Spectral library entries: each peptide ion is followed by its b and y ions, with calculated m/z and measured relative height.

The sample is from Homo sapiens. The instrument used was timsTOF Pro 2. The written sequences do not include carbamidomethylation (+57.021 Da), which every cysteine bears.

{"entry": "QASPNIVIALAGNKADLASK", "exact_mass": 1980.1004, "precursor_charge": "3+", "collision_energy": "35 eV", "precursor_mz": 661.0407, "msms": [[200.1030, 48.8, "b2+"], [384.1878, 52.4, "b4+"], [418.2660, 44.0, "y4+"], [423.7376, 34.5, "y8++"], [452.2484, 61.9, "y9++"], [487.7669, 67.9, "y10++"], [498.2307, 52.4, "b5+"], [544.3090, 89.3, "y11++"], [579.8275, 13.1, "y12++"], [604.3301, 36.9, "y6+"], [611.3148, 29.8, "b6+"], [636.3695, 46.4, "y13++"], [685.9037, 70.2, "y14++"], [710.3832, 14.3, "b7+"], [732.4250, 26.2, "y7+"], [742.4457, 84.5, "y15++"], [799.4672, 77.4, "y16++"], [846.4680, 46.4, "y8+"], [891.5096, 47.6, "y18++"], [894.5043, 13.1, "b9+"], [903.4894, 100.0, "y9+"], [918.0047, 48.8, "b19++"], [974.5266, 25.0, "y10+"], [1087.6106, 46.4, "y11+"], [1158.6477, 31.0, "y12+"], [1271.7318, 14.3, "y13+"], [1370.8002, 40.5, "y14+"]]}

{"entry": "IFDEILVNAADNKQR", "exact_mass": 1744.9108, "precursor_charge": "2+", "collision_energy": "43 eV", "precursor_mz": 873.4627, "msms": [[303.1775, 54.8, "y2+"], [376.1867, 76.2, "b3+"], [431.2725, 11.9, "y3+"], [505.2293, 85.7, "b4+"], [545.3154, 65.5, "y4+"], [618.3134, 57.1, "b5+"], [660.3423, 25.0, "y5+"], [731.3795, 16.7, "y6+"], [731.3974, 14.3, "b6+"], [802.4166, 97.6, "y7+"], [830.4658, 11.9, "b7+"], [916.4595, 100.0, "y8+"], [1015.5280, 47.6, "y9+"], [1015.5459, 13.1, "b9+"], [1128.6119, 31.0, "y10+"], [1241.6960, 13.1, "y11+"], [1315.6528, 25.0, "b12+"], [1485.7656, 33.3, "y13+"], [1632.8340, 35.7, "y14+"]]}

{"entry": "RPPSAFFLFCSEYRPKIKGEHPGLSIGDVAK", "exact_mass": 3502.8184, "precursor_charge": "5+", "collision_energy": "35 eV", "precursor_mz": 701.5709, "msms": [[317.2183, 70.2, "y3+"], [402.2136, 36.8, "b7++"], [438.2459, 42.1, "b4+"], [458.7556, 49.1, "b8++"], [478.7742, 54.4, "y10++"], [489.2668, 71.9, "y5+"], [509.2831, 70.2, "b5+"], [532.2898, 84.2, "b9++"], [547.3036, 100.0, "y11++"], [602.3508, 87.7, "y6+"], [640.3357, 89.5, "y13++"], [656.3515, 19.3, "b6+"], [689.3828, 100.0, "y7+"], [760.9252, 19.3, "y15++"], [802.4669, 43.8, "y8+"], [803.4199, 47.4, "b7+"], [859.4883, 17.5, "y9+"], [916.5040, 45.6, "b8+"], [956.5411, 86.0, "y10+"], [1033.0813, 59.7, "y19++"], [1063.5724, 80.7, "b9+"], [1279.6641, 35.1, "y13+"], [1351.2102, 61.4, "y24++"], [1408.2286, 22.8, "b24++"]]}

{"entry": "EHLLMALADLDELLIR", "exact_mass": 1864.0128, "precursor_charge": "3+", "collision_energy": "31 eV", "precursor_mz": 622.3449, "msms": [[267.1088, 40.6, "b2+"], [288.2030, 8.9, "y2+"], [380.1928, 8.1, "b3+"], [401.2871, 17.9, "y3+"], [493.2769, 35.0, "b4+"], [514.3712, 18.7, "y4+"], [611.8105, 17.1, "b11++"], [624.3174, 17.9, "b5+"], [643.4138, 54.5, "y5+"], [695.3545, 45.5, "b6+"], [758.4407, 100.0, "y6+"], [808.4386, 48.0, "b7+"], [871.5247, 33.3, "y7+"], [879.4757, 8.9, "b8+"], [986.5517, 19.5, "y8+"], [994.5026, 8.1, "b9+"], [1057.5887, 18.7, "y9+"], [1107.5867, 34.2, "b10+"], [1170.6729, 39.8, "y10+"], [1222.6136, 10.6, "b11+"], [1351.6562, 39.8, "b12+"]]}

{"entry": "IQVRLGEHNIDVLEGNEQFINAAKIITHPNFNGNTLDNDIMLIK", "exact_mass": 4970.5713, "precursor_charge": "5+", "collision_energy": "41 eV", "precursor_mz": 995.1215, "msms": [[467.2669, 34.8, "b8++"], [504.3214, 38.4, "y4+"], [524.2883, 100.0, "b9++"], [580.8304, 19.6, "b10++"], [610.4035, 42.8, "b5+"], [617.4055, 17.9, "y5+"], [638.3439, 36.6, "b11++"], [645.3421, 55.4, "y11++"], [687.8781, 11.6, "b12++"], [744.4201, 27.7, "b13++"], [796.4676, 27.7, "b7+"], [808.9414, 8.9, "b14++"], [909.9564, 9.8, "y16++"], [1023.0242, 44.7, "b18++"], [1047.5695, 19.6, "b9+"], [1096.5583, 19.6, "b19++"], [1241.6598, 8.9, "y22++"], [1245.6404, 41.1, "b22++"], [1277.1783, 23.2, "y23++"], [1346.6985, 11.6, "y12+"], [1460.7413, 23.2, "y13+"]]}

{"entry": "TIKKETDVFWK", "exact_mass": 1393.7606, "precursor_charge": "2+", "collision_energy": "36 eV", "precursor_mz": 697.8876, "msms": [[333.1921, 54.0, "y2+"], [471.3289, 54.0, "b4+"], [480.2605, 100.0, "y3+"], [579.3289, 68.3, "y4+"], [600.3715, 71.4, "b5+"], [694.3559, 34.9, "y5+"], [795.4036, 33.3, "y6+"], [816.4462, 71.4, "b7+"], [915.5146, 15.9, "b8+"], [924.4462, 19.0, "y7+"], [1052.5411, 20.6, "y8+"], [1062.5830, 38.1, "b9+"], [1180.6361, 39.7, "y9+"]]}

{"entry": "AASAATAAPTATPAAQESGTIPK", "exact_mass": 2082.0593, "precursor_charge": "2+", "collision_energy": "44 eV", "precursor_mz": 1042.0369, "msms": [[244.1656, 19.3, "y2+"], [372.1878, 19.3, "b5+"], [458.2973, 8.4, "y4+"], [473.2354, 48.7, "b6+"], [515.3188, 32.8, "y5+"], [544.2726, 100.0, "b7+"], [602.3508, 35.3, "y6+"], [615.3097, 46.2, "b8+"], [813.4101, 18.5, "b10+"], [884.4472, 10.1, "b11+"], [985.4949, 10.1, "b12+"], [1098.5790, 26.9, "y11+"], [1199.6266, 8.4, "y12+"], [1270.6638, 32.8, "y13+"], [1468.7642, 48.7, "y15+"], [1539.8013, 8.4, "y16+"]]}

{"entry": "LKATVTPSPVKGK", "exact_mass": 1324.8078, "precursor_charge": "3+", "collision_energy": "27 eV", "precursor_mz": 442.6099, "msms": [[242.1863, 25.5, "b2+"], [307.6972, 27.4, "b6++"], [308.1949, 24.8, "y6++"], [313.2234, 16.3, "b3+"], [332.2292, 59.5, "y3+"], [356.7213, 34.0, "y7++"], [414.2711, 25.5, "b4+"], [431.2976, 40.5, "y4+"], [507.3031, 33.3, "y10++"], [513.3395, 31.4, "b5+"], [528.3504, 100.0, "y5+"], [590.3585, 22.2, "b12++"], [606.8691, 40.5, "y12++"], [614.3872, 49.0, "b6+"], [615.3824, 51.0, "y6+"], [712.4352, 30.7, "y7+"], [813.4829, 39.9, "y8+"], [912.5513, 16.3, "y9+"]]}

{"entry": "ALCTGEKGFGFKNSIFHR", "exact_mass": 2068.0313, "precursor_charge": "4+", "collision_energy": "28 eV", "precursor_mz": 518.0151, "msms": [[330.1848, 36.2, "y5++"], [387.2063, 37.8, "y6++"], [451.2538, 73.2, "y7++"], [459.2463, 100.0, "y3+"], [553.2987, 53.6, "y9++"], [572.3303, 82.7, "y4+"], [626.8329, 22.8, "y10++"], [655.3436, 43.3, "y11++"], [659.3624, 38.6, "y5+"], [719.3911, 29.9, "y12++"], [773.4053, 67.7, "y6+"], [783.9124, 17.3, "y13++"], [812.4232, 28.3, "y14++"], [862.9470, 49.6, "y15++"], [901.5002, 55.9, "y7+"], [942.9623, 21.3, "y16++"], [1105.5901, 40.2, "y9+"]]}

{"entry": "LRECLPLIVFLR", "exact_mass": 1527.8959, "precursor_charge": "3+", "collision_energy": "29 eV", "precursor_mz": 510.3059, "msms": [[288.2030, 4.6, "y2+"], [324.2156, 4.2, "y5++"], [336.6785, 32.1, "b5++"], [385.2049, 4.2, "b6++"], [399.2350, 10.1, "b3+"], [429.2840, 22.4, "y7++"], [435.2714, 11.0, "y3+"], [534.3398, 100.0, "y4+"], [559.2657, 13.9, "b4+"], [647.4239, 60.7, "y5+"], [672.3497, 35.0, "b5+"], [760.5080, 16.0, "y6+"], [769.4025, 10.5, "b6+"], [857.5607, 19.0, "y7+"], [882.4866, 27.9, "b7+"], [995.5707, 10.5, "b8+"]]}

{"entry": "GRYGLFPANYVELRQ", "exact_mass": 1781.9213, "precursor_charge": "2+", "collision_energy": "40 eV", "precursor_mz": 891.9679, "msms": [[214.1299, 75.0, "b2+"], [377.1932, 19.2, "b3+"], [416.2616, 82.7, "y3+"], [545.3042, 42.3, "y4+"], [694.3671, 98.1, "b6+"], [1089.5687, 100.0, "y9+"], [1238.6317, 21.2, "b11+"], [1367.6743, 38.5, "b12+"], [1406.7427, 23.1, "y12+"], [1480.7583, 76.9, "b13+"]]}

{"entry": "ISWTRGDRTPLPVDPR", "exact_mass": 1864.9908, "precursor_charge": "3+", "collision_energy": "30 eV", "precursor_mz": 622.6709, "msms": [[272.1717, 94.9, "y2+"], [486.7541, 38.9, "b8++"], [488.2504, 9.8, "b4+"], [583.3198, 20.9, "y5+"], [642.3464, 20.9, "b11++"], [644.3515, 9.4, "b5+"], [690.8727, 9.4, "b12++"], [797.9205, 100.0, "b14++"], [816.3999, 4.7, "b7+"], [846.4468, 17.1, "b15++"], [972.5010, 16.2, "b8+"], [1283.6855, 12.0, "b11+"]]}